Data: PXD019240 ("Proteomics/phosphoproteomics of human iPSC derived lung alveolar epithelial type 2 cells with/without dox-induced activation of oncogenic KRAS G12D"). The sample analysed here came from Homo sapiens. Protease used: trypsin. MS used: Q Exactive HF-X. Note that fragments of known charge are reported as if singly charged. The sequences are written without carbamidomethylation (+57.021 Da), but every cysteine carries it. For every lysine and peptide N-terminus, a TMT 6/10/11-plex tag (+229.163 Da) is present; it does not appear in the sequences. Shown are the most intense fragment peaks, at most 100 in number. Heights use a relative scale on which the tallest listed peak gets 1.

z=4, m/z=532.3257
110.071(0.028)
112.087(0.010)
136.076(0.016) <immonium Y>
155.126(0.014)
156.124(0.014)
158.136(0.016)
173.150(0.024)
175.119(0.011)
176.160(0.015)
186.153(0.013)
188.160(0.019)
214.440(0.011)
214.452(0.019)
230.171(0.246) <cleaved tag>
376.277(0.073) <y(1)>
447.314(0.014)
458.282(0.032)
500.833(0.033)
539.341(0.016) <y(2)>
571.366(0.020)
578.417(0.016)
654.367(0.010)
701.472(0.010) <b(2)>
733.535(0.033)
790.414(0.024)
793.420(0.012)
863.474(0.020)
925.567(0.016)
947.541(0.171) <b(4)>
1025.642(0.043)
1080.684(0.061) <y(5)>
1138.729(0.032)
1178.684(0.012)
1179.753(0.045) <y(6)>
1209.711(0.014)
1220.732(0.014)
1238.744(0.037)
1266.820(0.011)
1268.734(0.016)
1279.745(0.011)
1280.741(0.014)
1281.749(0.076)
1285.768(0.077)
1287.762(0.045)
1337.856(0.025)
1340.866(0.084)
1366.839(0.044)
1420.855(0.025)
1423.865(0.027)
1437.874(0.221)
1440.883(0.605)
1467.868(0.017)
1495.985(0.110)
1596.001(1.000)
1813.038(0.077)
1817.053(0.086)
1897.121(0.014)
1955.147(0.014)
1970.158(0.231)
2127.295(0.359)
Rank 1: NKMDVPSKYK, probability 90%
Theoretical neutral mass: 2125.2741 Da | Precursor mass error: -0.2 ppm | Bond coverage: 5 of 9 | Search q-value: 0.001 | Protein match: Polycomb group RING finger protein 2 (PCGF2, P35227)